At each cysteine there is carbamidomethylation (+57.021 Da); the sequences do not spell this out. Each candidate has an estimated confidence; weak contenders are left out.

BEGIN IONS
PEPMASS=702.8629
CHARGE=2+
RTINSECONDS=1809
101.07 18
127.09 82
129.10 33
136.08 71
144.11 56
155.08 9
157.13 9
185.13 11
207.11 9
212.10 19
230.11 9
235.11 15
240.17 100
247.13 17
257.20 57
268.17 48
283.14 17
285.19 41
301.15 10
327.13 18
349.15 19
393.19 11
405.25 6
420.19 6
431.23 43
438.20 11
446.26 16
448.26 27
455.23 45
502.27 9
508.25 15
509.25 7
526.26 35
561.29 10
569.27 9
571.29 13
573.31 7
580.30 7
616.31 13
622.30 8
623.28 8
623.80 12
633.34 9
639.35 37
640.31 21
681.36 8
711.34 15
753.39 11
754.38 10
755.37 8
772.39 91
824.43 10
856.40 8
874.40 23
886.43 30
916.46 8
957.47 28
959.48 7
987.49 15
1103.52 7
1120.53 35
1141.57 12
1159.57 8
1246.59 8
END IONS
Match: K(+43.01)LYANPNDKALD, probability 90%
Modified residues: carbamylation on K1; Calculated mass: 1403.7045 Da; Precursor mass error: +4.8 ppm; Cleavages seen: 7 of 11
Ions assigned:
ion	m/z
y7	772.39
immonium Y	136.08
a2	257.20
a1	144.11
b2-NH3	268.17
int PNDK	455.23
b3-NH3	431.23
b2	285.19
int PNDKAL	639.35
y10	1120.53
int PNDKA	526.26
y8	886.43
y9	957.47
b3	448.26
int YAN	349.15
int NP	212.10
int PND	327.13
int ANP	283.14
y2	247.13
y4	446.26
int YA	235.11
b5-NH3	616.31
b10-NH3(2+)	571.29
b10-NH3	1141.57
int AL	185.13
y5	561.29
y7-H2O	754.38
int AL-CO	157.13
int YA-CO	207.11
b5	633.34
b4-NH3	502.27

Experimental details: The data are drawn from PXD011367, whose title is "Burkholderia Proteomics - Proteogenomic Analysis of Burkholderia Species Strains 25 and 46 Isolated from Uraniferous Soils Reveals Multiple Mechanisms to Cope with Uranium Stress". Organism of origin: Burkholderia sp. H5.7(2011). Sample conditions: strain: SRS-46; genome: SAMN08567954; material: cells; treatment: untreated (no uranium); dose: 0 µM uranium; time: 1 day; medium: 4 M medium with 0.04% yeast extract. The protease used was trypsin. Analysis was carried out on Q Exactive.